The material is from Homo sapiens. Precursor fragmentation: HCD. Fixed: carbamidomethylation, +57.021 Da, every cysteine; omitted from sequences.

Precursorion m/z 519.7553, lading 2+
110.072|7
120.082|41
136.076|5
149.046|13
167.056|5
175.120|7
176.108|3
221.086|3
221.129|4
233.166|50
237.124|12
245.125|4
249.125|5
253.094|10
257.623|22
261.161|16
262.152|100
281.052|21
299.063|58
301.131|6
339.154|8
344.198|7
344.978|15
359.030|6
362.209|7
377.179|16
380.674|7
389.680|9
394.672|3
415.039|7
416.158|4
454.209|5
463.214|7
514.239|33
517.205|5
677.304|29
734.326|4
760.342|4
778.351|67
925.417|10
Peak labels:
175.120	y1 +R
262.152	y2 +S
377.179	y3 +D
514.239	y4 +H
257.623	y4^2
677.304	y5 +Y
339.154	y5^2
778.351	y6 +T
389.680	y6^2
925.417	y7 +F
463.214	y7^2
261.161	b2 +LF
362.209	b3 +T
245.125	y2-NH3
760.342	y6-H2O
380.674	y6-H2O^2
454.209	y7-H2O^2
344.198	b3-H2O
233.166	a2
221.129	int FT-CO
249.125	int FT
253.094	int HD
301.131	int YH
416.158	int YHD
517.205	int TYHD
110.072	Imm-H
120.082	Imm-F
136.076	Imm-Y
Peptide matches:
1. LFTYHDSR (near certain)
Modifications: none; Chemical formula: C47H67N13O14; Calculated mass: 1037.4930 Da; Bonds covered: 7 of 7; Source protein: Septin-10 (SEPTIN10, Q9P0V9); Organism: Homo sapiens; Measured neutral mass: 1037.496 Da